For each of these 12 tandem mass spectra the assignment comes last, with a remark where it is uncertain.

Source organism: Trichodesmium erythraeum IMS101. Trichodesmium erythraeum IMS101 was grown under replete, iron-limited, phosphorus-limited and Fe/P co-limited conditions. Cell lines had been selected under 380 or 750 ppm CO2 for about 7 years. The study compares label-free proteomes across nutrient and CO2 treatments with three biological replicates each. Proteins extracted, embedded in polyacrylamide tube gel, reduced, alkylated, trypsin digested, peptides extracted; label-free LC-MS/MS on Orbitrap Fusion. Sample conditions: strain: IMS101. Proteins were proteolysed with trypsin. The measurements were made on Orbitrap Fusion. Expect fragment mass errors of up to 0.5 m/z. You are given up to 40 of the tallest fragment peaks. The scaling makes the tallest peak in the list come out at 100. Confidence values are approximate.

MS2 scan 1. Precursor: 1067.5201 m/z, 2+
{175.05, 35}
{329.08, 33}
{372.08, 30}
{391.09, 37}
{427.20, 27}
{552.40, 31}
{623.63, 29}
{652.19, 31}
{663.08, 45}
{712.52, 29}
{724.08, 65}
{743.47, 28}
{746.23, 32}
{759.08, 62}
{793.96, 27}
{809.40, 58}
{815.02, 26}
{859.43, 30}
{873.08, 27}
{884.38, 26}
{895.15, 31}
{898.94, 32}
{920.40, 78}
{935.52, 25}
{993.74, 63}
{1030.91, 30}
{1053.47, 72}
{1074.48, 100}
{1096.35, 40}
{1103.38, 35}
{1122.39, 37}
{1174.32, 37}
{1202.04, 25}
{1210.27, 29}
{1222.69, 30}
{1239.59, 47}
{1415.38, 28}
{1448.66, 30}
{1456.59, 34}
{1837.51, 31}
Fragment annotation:
  175.05 y1
  1239.59 y11
  895.15 b8
  859.43 b16(2+)
  1222.69 y11-NH3
Candidate: SGNFYVNLHTENNLGGELR
Match confidence: 0.60
Other contenders: other (confidence 0.40)

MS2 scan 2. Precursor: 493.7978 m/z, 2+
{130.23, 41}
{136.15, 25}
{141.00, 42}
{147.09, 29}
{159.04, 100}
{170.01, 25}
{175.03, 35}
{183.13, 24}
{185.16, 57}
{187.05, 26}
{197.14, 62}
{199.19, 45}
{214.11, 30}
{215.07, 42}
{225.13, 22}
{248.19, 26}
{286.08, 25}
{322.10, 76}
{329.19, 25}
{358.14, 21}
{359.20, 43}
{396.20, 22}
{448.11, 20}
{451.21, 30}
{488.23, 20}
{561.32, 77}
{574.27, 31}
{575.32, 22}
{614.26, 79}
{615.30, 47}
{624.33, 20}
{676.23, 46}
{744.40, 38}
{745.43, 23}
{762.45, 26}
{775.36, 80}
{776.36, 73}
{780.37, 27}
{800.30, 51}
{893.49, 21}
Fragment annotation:
  147.09 y1
  359.20 y3
  574.27 y5
  744.40 y7
  225.13 b2-H2O
  215.07 a2
  745.43 y7 13C
Candidate: ELGLTNLVK
Match confidence: 0.90
Mods: none | Chemical formula: C44H79N11O14 | Calculated monoisotopic mass: 985.5808 Da | Intensity explained: 15%

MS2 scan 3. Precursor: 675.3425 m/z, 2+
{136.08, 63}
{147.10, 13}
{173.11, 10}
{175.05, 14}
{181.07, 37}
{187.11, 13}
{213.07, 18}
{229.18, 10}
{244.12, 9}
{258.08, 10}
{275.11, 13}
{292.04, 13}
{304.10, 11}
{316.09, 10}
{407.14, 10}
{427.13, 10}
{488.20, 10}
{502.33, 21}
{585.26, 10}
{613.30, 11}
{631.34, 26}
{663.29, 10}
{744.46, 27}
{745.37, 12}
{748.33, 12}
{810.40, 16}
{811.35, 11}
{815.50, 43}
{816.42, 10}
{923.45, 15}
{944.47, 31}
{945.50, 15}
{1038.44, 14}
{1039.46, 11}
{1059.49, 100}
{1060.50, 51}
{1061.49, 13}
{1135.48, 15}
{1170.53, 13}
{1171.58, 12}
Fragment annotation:
  147.10 y1
  663.29 y5
  810.40 y6
  923.45 y7
  1038.44 y8
  1135.48 y9
  427.13 b4
  187.11 a2
  1039.46 y8 13C
Candidate: ITPDLFNEC(cam)LK
Match confidence: 0.90
Mods: carbamidomethylation on C9 | Chemical formula: C60H96N14O19S | Calculated monoisotopic mass: 1348.6697 Da | Intensity explained: 15%

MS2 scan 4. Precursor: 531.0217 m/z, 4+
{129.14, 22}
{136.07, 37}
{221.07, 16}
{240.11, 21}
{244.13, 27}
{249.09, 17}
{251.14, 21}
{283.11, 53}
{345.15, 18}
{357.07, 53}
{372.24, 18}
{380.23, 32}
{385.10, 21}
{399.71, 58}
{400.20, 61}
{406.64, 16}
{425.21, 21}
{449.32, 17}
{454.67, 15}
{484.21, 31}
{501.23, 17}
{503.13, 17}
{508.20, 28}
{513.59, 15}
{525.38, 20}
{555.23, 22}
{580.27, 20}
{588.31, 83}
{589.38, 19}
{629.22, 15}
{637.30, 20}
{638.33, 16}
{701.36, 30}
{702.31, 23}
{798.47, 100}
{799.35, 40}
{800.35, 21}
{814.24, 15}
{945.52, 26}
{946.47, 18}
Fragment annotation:
  244.13 y2
  372.24 y3
  501.23 y4
  588.31 y5
  701.36 y6
  798.47 y7
  400.20 y7(2+)
  945.52 y8
  555.23 y9(2+)
  251.14 b2
  380.23 b3
  508.20 b4
  637.30 b5
  129.14 y1-H2O
  484.21 y4-NH3
  136.07 imm. Y
  589.38 y5 13C
  799.35 y7 13C
  946.47 y8 13C
Candidate: IHEQEQTFYFPLSEKPK
Match confidence: 0.99
Mods: none | Chemical formula: C99H145N23O29 | Calculated monoisotopic mass: 2120.0579 Da | Intensity explained: 57%

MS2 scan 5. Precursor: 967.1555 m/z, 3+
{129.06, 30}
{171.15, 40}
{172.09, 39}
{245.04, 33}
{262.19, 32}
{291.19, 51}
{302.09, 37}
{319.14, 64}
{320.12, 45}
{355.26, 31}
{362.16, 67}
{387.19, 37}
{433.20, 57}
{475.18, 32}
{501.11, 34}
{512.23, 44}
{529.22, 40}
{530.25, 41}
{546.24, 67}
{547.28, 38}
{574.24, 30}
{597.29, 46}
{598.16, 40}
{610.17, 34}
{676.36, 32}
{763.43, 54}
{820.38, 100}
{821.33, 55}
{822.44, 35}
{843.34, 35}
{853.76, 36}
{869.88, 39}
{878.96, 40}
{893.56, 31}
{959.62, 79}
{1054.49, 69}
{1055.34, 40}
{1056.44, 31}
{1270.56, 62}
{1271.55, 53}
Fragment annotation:
  291.19 y3
  362.16 y4
  475.18 y5
  676.36 y7
  763.43 y8
  820.38 y9
  1054.49 y11
  1270.56 y13
  319.14 b3
  433.20 b4
  546.24 b5
  129.06 y1-H2O
  302.09 b3-NH3
  529.22 b5-NH3
  821.33 y9 13C
  1055.34 y11 13C
  1271.55 y13 13C
Candidate: NGFNLLSKPM(ox)LSTPLSESFGSSNIASGK
Match confidence: 0.90
Mods: oxidation on M10 | Chemical formula: C126H203N33O43S | Calculated monoisotopic mass: 2898.4433 Da | Intensity explained: 51%

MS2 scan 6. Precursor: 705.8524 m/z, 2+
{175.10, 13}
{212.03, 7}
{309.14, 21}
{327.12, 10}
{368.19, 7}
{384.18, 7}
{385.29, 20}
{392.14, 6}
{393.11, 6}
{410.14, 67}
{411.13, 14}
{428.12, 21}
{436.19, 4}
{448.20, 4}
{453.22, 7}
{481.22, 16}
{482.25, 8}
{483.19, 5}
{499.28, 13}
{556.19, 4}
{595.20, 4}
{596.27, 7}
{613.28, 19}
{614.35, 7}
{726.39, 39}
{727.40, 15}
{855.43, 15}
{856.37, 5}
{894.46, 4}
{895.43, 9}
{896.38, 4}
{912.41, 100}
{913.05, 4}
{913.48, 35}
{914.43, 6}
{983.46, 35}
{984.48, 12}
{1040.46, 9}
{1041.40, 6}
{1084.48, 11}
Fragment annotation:
  175.10 y1
  385.29 y3
  613.28 y5
  726.39 y6
  855.43 y7
  912.41 y8
  983.46 y9
  1084.48 y10
  327.12 b3
  428.12 b4
  556.19 b6
  368.19 y3-NH3
  596.27 y5-NH3
  309.14 b3-H2O
  410.14 b4-H2O
  481.22 y4-H2O or b5-H2O
  499.28 y4 or b5
  895.43 y8-NH3 or b9-NH3
  614.35 y5 13C
  727.40 y6 13C
  856.37 y7 13C
  984.48 y9 13C
Candidate: (pyro)-QSQTAGELNNPIR
Match confidence: 0.99
Mods: cyclisation to pyroglutamate on the N-terminus | Chemical formula: C58H95N19O22 | Calculated monoisotopic mass: 1409.6899 Da | Intensity explained: 77%

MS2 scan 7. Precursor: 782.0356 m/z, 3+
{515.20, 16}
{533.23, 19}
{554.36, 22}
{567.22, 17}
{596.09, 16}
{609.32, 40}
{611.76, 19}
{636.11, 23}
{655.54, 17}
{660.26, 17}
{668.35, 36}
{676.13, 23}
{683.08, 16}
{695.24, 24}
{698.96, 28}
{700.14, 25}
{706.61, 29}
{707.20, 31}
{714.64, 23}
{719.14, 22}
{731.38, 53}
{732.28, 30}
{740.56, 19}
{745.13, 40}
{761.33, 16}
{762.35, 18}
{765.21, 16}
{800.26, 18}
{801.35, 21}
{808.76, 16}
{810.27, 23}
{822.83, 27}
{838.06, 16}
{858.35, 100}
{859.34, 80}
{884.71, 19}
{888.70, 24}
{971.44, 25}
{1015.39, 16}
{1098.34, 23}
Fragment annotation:
  660.26 y6
  761.33 y7
  858.35 y8
  971.44 y9
  1015.39 y18(2+)
Candidate: ESVEEVRGDDQELPTNVEGNK
Match confidence: 0.90
Mods: none | Chemical formula: C95H154N28O41 | Calculated monoisotopic mass: 2343.0826 Da | Intensity explained: 16%

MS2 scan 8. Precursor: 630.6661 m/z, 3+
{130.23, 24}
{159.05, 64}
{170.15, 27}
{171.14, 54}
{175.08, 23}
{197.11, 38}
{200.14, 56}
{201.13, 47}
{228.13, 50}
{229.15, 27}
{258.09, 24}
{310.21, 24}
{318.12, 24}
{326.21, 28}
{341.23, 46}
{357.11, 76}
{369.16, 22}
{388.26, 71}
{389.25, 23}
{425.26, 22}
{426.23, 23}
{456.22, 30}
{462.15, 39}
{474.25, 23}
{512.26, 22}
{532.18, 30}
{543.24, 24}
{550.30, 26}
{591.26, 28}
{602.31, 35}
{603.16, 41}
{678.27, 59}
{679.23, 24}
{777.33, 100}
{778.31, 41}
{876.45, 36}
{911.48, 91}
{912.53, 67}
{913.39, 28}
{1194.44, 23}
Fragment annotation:
  462.15 y3
  591.26 y4
  678.27 y5
  777.33 y6
  876.45 y7
  228.13 b2
  341.23 b3
  171.14 b3(2+)
  258.09 y2-H2O
  200.14 a2
  159.05 imm. W
  679.23 y5 13C
  778.31 y6 13C
Candidate: NLLPMQFGLVVSEWEK
Match confidence: 0.90
Mods: none | Chemical formula: C88H136N20O24S | Calculated monoisotopic mass: 1888.9757 Da | Intensity explained: 40%

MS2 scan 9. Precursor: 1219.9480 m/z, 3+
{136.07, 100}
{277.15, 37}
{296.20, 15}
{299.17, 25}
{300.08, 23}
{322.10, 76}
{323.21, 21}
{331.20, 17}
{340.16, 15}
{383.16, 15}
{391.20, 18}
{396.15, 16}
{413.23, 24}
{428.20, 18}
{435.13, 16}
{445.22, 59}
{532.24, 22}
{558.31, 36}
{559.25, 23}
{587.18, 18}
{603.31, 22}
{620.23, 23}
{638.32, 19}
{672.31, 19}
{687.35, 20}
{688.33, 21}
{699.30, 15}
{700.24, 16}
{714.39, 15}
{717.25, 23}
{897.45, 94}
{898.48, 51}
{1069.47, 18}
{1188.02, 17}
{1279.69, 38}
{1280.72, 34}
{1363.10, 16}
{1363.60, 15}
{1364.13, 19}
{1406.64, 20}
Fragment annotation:
  331.20 y3
  445.22 y4
  558.31 y5
  687.35 y6
  897.45 y8
  1069.47 y10
  1279.69 y12
  688.33 y20(3+)
  1363.10 y26(2+)
  1406.64 y27(2+)
  322.10 b3
  435.13 b4
  620.23 b6
  428.20 y4-NH3
  532.24 b5-NH3
  603.31 b6-NH3
  717.25 b7-NH3
  136.07 imm. Y
  898.48 y8 13C
  1280.72 y12 13C
Candidate: SAYINANISPDTVSYIESHGTGTPLGDPIEINALK
Match confidence: 0.90
Mods: none | Chemical formula: C161H253N41O56 | Calculated monoisotopic mass: 3656.8210 Da | Intensity explained: 65%

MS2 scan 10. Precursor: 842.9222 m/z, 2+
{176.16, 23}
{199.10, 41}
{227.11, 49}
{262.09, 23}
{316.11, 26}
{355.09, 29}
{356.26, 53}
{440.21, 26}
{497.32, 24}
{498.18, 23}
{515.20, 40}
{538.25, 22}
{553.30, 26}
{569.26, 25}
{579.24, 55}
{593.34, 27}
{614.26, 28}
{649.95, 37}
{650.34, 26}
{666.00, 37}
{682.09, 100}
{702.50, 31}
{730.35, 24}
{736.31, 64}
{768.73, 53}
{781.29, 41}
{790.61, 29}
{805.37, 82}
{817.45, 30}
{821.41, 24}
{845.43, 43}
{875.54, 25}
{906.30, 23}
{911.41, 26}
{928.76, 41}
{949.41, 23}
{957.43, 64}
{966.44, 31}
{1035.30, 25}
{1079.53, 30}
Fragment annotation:
  579.24 y5
  845.43 y7
  227.11 b2
  356.26 b3
  199.10 a2
Candidate: LLEWIGQHEPTM(ox)SK
Match confidence: 0.90
Mods: oxidation on M12 | Chemical formula: C75H117N19O23S | Calculated monoisotopic mass: 1683.8290 Da | Intensity explained: 17%

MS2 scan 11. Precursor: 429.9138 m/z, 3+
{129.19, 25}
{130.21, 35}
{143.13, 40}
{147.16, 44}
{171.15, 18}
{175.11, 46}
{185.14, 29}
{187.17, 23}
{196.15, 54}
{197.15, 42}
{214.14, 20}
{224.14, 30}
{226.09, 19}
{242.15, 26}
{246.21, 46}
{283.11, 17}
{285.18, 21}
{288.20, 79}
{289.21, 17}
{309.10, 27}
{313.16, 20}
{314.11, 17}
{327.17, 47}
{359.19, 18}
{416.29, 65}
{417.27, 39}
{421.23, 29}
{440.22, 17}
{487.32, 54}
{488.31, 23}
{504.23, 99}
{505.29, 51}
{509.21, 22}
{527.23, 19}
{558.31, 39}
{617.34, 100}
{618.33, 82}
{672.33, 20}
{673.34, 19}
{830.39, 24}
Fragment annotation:
  147.16 y1
  246.21 y2
  359.19 y3
  416.29 y4
  487.32 y5
  558.31 y6
  672.33 y7
  830.39 y9
  143.13 b2
  309.10 b7(2+)
  129.19 y1-H2O
  226.09 b3-H2O
  327.17 b4-H2O
  440.22 b5-H2O
  527.23 b6-H2O
  488.31 y5 13C
Candidate: AATTISANAAGIVK
Match confidence: 0.99
Mods: none | Chemical formula: C55H98N16O19 | Calculated monoisotopic mass: 1286.7194 Da | Intensity explained: 36%

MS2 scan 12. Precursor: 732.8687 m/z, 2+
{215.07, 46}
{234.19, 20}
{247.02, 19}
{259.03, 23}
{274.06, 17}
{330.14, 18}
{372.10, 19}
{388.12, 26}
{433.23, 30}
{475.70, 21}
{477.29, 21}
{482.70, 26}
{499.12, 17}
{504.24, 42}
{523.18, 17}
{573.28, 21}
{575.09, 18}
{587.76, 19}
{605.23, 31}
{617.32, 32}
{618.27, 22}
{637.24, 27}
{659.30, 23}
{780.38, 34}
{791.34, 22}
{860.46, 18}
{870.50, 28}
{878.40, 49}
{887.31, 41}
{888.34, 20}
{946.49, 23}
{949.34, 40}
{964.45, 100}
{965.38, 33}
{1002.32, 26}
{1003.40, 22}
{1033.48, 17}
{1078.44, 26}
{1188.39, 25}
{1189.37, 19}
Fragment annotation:
  234.19 y2
  433.23 y4
  504.24 y5
  617.32 y6
  780.38 y7
  964.45 y9
  482.70 y9(2+)
  1078.44 y10
  946.49 y9-H2O
  965.38 y9 13C
Candidate: ISADNPSYLAAQSK
Match confidence: 0.99
Mods: none | Chemical formula: C63H101N17O23 | Calculated monoisotopic mass: 1463.7256 Da | Intensity explained: 33%